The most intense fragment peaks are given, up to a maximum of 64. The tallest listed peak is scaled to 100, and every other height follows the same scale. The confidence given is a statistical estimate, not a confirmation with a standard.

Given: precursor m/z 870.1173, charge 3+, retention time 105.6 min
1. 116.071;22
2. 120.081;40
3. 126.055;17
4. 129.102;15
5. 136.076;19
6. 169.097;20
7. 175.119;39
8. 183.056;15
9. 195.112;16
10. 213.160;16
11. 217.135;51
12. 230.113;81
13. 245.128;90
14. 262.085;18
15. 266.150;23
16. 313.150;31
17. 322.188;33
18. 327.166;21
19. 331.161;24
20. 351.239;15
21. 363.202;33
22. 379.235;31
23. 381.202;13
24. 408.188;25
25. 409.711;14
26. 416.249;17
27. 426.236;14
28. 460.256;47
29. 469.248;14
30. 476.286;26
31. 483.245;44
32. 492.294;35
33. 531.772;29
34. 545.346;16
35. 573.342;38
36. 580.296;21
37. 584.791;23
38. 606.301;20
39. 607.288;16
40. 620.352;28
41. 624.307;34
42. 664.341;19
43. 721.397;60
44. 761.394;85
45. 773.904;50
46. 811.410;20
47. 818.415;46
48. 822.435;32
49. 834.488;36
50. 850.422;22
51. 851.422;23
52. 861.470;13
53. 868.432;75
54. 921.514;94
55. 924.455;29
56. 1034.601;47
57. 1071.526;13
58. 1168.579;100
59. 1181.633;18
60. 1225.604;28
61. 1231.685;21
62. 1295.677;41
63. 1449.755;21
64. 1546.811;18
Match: QSH[Carbamidomethyl]TLPFPPPPALPFYPASAYPR
Confidence in the match: 65%
Competing matches: [Carbamidomethyl]-QSHTLPFPPPPALPFYPASAYPR [5%]
The site of the modification is ambiguous.
Fragment matches, assuming the first: 120.081 (Imm-F) | 136.076 (Imm-Y) | 169.097 (int PA) | 175.119 (y1) | 195.112 (int PP) | 230.113 (int ASA) | 245.128 (y4-17^2) | 266.150 (int PPA) | 327.166 (int PASA) | 363.202 (int PPPA) | 379.235 (int PPAL) | 381.202 (y7^2) | 460.256 (int PPPPA) | 476.286 (int PPPAL) | 483.245 (b8^2) | 531.772 (b9^2) | 573.342 (int PPPPAL) | 580.296 (b10^2) | 584.791 (y10^2) | 606.301 (b5-18) | 607.288 (b5-17) | 624.307 (b5) | 664.341 (y6) | 761.394 (y7) | 773.904 (y14^2) | 822.435 (y15^2) | 850.422 (b7-18) | 851.422 (b7-18 M+1) | 868.432 (b7) | 924.455 (y8) | 1071.526 (y9) | 1168.579 (y10) | 1449.755 (y13) | 1546.811 (y14)

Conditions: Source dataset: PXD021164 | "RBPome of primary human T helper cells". This sample is of Homo sapiens origin. Conditions of this sample: material: CD4+ T helper cells (TH0 culture); treatment: UV crosslinking; extract: oligo-dT RNA interactome capture eluate, RNase treated. Peptides were generated by digestion with trypsin. The fragmentation method was HCD, and the measurements were made on Q Exactive HF.